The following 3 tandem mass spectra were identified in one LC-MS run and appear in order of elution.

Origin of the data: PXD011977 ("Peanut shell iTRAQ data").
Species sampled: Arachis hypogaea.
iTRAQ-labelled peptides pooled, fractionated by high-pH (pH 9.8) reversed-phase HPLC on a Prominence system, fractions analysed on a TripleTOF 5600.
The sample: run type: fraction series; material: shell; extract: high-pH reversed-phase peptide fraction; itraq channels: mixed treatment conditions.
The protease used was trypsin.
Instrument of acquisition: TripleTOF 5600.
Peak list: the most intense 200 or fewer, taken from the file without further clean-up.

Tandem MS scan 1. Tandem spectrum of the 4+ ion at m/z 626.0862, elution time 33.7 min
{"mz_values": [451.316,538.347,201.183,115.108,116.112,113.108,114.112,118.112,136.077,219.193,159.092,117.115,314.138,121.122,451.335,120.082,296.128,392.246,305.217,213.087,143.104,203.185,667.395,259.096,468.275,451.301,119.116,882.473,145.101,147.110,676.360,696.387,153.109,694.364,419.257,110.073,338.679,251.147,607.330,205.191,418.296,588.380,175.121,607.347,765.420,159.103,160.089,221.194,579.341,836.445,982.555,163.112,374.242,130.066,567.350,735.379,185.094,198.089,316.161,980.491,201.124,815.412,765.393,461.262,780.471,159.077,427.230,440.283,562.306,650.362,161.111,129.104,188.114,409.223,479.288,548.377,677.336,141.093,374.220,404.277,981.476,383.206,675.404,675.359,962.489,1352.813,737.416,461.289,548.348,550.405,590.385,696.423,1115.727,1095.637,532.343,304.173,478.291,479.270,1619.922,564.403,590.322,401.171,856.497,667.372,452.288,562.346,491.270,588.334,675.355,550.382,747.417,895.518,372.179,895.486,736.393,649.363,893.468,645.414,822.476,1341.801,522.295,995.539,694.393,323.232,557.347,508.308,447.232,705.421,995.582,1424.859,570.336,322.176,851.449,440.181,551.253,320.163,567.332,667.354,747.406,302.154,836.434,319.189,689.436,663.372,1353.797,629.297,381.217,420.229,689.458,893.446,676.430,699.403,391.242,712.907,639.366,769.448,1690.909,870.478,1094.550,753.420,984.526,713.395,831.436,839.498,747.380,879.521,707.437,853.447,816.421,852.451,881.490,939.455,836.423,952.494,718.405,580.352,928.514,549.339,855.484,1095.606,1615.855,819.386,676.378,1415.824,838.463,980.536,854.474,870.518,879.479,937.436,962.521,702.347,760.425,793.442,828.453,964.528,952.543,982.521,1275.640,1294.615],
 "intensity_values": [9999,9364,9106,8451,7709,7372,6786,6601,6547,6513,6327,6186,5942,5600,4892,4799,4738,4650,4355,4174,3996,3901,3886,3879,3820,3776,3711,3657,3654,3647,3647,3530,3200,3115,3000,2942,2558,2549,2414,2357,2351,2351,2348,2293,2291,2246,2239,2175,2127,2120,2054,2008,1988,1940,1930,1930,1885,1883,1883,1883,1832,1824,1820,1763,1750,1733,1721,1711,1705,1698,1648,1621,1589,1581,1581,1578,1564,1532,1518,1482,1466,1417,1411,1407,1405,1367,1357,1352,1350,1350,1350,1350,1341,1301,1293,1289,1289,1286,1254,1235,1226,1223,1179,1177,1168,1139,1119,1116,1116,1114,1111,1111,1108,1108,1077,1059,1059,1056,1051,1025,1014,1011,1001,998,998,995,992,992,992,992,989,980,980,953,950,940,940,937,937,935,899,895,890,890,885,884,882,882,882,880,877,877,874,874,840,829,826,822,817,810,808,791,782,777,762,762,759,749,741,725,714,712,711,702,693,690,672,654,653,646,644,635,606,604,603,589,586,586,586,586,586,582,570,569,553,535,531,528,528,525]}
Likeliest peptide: [iTRAQ8plex]-SSQSAAGSPDTIISDLESK[iTRAQ8plex]
Assignment confidence: almost certain
PTMs: an iTRAQ 8-plex tag on the N-terminus and an iTRAQ 8-plex tag on K19
Matched peaks:
113.108 tag reporter
114.112 tag reporter
115.108 tag reporter
116.112 tag reporter
117.115 tag reporter
118.112 tag reporter
119.116 tag reporter
121.122 tag reporter
392.246 b1
451.316 y1
461.262 b2-H2O
479.270 b2
538.347 y2
579.341 a3
607.330 b3
650.362 y3-NH3
667.395 y3
676.360 b4-H2O
677.336 b4-NH3
694.364 b4
747.380 b5-H2O
765.393 b5
780.471 y4
836.445 b6
893.468 b7
895.486 y5
952.494 a8
962.489 b8-H2O
964.528 y6-H2O
980.491 b8
982.555 y6
1095.637 y7

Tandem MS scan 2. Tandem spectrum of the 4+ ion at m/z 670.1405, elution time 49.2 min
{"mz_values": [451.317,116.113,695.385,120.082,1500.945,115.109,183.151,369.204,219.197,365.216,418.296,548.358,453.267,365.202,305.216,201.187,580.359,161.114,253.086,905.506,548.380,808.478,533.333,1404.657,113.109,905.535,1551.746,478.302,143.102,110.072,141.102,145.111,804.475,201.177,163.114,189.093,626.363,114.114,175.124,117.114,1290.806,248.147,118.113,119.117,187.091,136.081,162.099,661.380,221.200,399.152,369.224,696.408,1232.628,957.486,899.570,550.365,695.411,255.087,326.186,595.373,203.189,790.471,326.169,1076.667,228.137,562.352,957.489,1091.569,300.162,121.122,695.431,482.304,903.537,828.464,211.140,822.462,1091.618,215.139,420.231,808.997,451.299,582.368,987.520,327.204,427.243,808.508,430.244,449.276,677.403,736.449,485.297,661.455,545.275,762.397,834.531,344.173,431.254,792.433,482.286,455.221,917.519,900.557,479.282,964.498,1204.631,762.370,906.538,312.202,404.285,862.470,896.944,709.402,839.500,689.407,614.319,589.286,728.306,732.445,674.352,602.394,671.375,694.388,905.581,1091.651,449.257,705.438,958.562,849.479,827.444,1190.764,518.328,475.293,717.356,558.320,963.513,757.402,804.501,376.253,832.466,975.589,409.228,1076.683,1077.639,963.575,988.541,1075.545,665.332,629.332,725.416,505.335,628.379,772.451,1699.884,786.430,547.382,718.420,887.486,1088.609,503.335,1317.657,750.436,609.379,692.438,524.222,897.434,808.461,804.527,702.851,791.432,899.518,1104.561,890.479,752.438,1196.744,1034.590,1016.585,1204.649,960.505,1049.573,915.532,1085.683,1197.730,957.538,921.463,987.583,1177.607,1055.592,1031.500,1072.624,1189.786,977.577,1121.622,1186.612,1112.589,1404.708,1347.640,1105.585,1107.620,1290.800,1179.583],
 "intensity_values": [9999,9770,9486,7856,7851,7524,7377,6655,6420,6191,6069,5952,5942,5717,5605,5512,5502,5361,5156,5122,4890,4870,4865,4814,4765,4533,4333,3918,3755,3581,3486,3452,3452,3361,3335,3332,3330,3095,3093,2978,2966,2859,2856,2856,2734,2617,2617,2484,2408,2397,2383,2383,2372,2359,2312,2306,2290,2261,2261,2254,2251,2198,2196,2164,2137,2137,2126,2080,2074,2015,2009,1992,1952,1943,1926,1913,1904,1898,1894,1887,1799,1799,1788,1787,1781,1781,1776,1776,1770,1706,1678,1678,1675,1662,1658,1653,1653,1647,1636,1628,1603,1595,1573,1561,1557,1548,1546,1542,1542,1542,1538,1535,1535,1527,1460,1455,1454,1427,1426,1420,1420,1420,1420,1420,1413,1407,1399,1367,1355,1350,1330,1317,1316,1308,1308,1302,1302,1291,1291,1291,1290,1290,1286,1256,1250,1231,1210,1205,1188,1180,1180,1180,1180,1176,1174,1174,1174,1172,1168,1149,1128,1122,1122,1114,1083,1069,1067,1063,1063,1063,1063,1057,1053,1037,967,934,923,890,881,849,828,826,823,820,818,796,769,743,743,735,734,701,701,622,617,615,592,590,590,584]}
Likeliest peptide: [iTRAQ8plex]-LDQTSNVDPLTLLENIK[iTRAQ8plex]R
Assignment confidence: highly likely
PTMs: an iTRAQ 8-plex tag on the N-terminus and an iTRAQ 8-plex tag on K17
Matched peaks:
113.109 tag reporter
114.114 tag reporter
115.109 tag reporter
116.113 tag reporter
117.114 tag reporter
118.113 tag reporter
119.117 tag reporter
121.122 tag reporter
418.296 b1
482.304 y5^2
505.335 a2
533.333 b2
595.373 y7^2
661.380 b3
808.478 y11^2
834.531 y4
958.562 y14^2
963.513 b6
963.575 y5
1076.667 y6
1121.622 y17-H2O^2
1177.607 b8
1290.806 y8
1500.945 y10

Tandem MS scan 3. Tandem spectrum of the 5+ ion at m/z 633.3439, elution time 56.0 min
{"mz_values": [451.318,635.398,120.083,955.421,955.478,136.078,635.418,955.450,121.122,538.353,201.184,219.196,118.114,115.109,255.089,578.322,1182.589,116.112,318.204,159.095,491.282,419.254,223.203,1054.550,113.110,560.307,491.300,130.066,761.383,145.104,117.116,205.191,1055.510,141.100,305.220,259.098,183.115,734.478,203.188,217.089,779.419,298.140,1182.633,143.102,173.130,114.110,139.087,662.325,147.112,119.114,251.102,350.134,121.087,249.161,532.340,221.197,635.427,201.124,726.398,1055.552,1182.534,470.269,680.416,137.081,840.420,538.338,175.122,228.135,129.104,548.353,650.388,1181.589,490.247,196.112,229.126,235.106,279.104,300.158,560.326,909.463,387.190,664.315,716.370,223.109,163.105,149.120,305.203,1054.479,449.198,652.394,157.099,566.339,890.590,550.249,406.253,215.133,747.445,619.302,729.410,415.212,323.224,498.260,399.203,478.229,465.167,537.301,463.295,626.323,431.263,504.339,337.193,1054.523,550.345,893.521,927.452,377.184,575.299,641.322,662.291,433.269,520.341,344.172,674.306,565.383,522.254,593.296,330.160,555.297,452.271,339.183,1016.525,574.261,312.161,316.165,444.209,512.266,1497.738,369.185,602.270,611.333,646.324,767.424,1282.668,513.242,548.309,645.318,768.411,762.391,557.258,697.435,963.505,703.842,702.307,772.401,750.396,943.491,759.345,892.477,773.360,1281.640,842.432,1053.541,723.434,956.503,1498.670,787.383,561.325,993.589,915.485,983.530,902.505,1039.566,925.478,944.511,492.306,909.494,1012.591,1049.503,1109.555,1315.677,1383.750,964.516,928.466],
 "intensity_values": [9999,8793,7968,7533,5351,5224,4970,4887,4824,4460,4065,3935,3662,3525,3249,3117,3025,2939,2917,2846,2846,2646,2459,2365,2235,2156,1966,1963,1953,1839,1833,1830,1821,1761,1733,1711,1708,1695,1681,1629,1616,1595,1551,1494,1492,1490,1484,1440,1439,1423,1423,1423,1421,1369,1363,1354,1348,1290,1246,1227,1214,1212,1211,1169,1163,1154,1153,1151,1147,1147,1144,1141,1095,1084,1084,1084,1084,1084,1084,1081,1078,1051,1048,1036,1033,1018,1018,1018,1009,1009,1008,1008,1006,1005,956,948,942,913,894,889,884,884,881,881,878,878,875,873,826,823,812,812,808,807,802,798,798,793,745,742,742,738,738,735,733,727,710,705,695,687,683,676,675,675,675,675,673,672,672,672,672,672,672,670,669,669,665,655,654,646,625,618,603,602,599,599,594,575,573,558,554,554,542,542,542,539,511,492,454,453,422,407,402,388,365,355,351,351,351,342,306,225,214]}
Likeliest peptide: [iTRAQ8plex]-WSFDDVQVTDISLADYIGVVPSK[iTRAQ8plex]
Assignment confidence: highly likely
PTMs: an iTRAQ 8-plex tag on the N-terminus and an iTRAQ 8-plex tag on K23
Matched peaks:
113.110 tag reporter
114.110 tag reporter
115.109 tag reporter
116.112 tag reporter
117.116 tag reporter
118.114 tag reporter
119.114 tag reporter
121.122 tag reporter
136.078 Imm-Y
137.081 Imm-Y M+1
159.095 Imm-W
300.158 internal LAD
318.204 y3^2
350.134 internal SFD
387.190 internal SLAD
444.209 internal QVTD
451.318 y1
463.295 a1
465.167 internal SFDD
491.300 b1
492.306 b1 M+1
520.341 y2-H2O
538.353 y2
560.307 b2-H2O
578.322 b2
635.398 y3
734.478 y4
840.420 b4
927.452 a5
955.450 b5
1054.523 b6
1182.589 b7
1281.640 b8
1497.738 b10